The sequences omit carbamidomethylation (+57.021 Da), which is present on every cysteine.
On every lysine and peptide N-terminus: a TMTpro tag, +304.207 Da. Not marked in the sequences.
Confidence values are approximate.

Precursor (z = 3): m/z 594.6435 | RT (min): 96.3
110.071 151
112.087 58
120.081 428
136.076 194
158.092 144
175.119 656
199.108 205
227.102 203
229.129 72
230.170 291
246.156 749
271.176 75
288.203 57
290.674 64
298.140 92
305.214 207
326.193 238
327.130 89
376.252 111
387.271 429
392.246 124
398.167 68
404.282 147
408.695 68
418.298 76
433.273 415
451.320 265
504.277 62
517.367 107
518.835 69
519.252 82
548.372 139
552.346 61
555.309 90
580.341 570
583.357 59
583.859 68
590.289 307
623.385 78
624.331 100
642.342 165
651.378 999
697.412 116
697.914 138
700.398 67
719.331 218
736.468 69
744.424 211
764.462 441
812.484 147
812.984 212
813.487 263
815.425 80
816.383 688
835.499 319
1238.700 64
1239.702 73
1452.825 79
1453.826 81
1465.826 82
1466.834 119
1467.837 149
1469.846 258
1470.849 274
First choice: QFALAMPEATGDAR
Certainty: 99%
Mods: only the fixed ones; Chemical formula: C71[13C]7H125N19[15N]2O24S; Calculated monoisotopic mass: 1780.9103 Da; Mass error: -0.9 ppm; Share of listed intensity explained: 56%; Bond coverage: 11 of 13; From protein: Probable cysteine--tRNA ligase, mitochondrial (CARS2, Q9HA77); Protein positions: 499-512; Observed mass: 1780.909 Da
Marked peaks:
110.071 151 unknown
112.087 58 R-NH3 immonium
120.081 428 F immonium
136.076 194 unknown
158.092 144 y1-NH3
175.119 656 y1
199.108 205 internal PE-CO
227.102 203 internal PE
229.129 72 y2-NH3
230.170 291 unknown
246.156 749 y2
271.176 75 unknown
288.203 57 unknown
290.674 64 unknown
298.140 92 internal PEA
305.214 207 whole tag
326.193 238 unknown
327.130 89 unknown
376.252 111 unknown
387.271 429 unknown
392.246 124 unknown
398.167 68 unknown
404.282 147 unknown
408.695 68 y8++
418.298 76 unknown
433.273 415 b1
451.320 265 unknown
504.277 62 unknown
517.367 107 unknown
518.835 69 unknown
519.252 82 y5
548.372 139 unknown
552.346 61 a2
555.309 90 unknown
580.341 570 b2
583.357 59 unknown
583.859 68 unknown
590.289 307 y6
623.385 78 a3
624.331 100 unknown
642.342 165 unknown
651.378 999 b3
697.412 116 unknown
697.914 138 unknown
700.398 67 unknown
719.331 218 y7
736.468 69 a4
744.424 211 unknown
764.462 441 b4
812.484 147 unknown
812.984 212 unknown
813.487 263 unknown
815.425 80 unknown
816.383 688 y8
835.499 319 b5
1238.700 64 unknown
1239.702 73 unknown
1452.825 79 unknown
1453.826 81 unknown
1465.826 82 unknown
1466.834 119 unknown
1467.837 149 unknown
1469.846 258 unknown
1470.849 274 unknown

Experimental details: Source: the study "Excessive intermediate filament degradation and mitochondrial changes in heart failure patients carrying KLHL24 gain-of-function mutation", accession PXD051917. The sample under study is from Homo sapiens. Proteolytic enzyme: trypsin. How were the spectra acquired? On Orbitrap Exploris 480, using HCD.